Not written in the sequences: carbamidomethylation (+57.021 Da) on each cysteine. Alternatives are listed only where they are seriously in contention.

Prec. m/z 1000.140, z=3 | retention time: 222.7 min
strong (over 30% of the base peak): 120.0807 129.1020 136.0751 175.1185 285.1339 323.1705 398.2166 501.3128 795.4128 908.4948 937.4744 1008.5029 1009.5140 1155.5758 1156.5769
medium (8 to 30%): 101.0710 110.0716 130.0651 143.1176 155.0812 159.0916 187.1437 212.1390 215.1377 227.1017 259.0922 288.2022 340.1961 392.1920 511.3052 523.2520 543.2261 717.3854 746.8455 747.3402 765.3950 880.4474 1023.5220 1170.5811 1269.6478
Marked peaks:
y1 +R 175.12
y4 +NLV 501.31
y6 +TD 717.39
y7 +Y 880.45
y8 +G 937.47
y9 +A 1008.50
y10 +F 1155.58
b2 +EP 227.10
internal PPQ 323.17
Imm-Q 101.07
Imm-F 120.08
Imm-Y 136.08
Imm-W 159.09
y9+i 1009.51
y10+i 1156.58
Leading candidate: EPPQCTSLAWSADGQTLFAGYTDNLVR selected as M+1 [probable, 85%]
PTMs: only the fixed ones; Calculated monoisotopic mass: 2996.3974 Da; Intensity explained: 50%; Organism: Homo sapiens; Neutral mass: 2997.398 Da (M+1 peak); Residues whose order the peaks leave open: E1-P2, P3-L17, T22-D23, N24-V26

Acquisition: Sample: Homo sapiens. Sample conditions: material: primary fibroblasts; treatment: untreated control; extract: nuclear protein fraction; method: LC-MS/MS Q Exactive, data-dependent, label-free. Precursor fragmentation: HCD.